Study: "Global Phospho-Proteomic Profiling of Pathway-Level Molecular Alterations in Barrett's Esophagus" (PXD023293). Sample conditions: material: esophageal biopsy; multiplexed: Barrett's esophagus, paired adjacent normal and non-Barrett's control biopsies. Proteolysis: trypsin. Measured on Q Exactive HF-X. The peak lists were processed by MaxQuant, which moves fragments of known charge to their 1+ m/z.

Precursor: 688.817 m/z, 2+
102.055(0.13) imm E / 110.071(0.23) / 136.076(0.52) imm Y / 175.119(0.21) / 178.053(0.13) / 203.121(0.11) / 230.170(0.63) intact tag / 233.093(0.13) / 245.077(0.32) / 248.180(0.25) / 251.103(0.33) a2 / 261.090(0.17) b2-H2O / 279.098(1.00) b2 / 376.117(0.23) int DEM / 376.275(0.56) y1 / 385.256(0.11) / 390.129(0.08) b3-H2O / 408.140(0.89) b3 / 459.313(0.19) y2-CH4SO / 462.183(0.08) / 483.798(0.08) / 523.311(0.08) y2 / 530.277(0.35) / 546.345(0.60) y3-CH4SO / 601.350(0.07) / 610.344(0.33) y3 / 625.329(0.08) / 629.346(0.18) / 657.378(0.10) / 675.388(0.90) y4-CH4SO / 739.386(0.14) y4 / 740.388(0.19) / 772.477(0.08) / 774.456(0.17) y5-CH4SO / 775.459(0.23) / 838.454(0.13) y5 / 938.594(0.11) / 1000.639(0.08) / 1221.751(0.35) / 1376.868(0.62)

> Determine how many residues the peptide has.
It has 9 residues.

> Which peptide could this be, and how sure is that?
YDEMVESM(ox)K(tmt)
P(correct): 99%

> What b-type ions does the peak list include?
b2 and b3.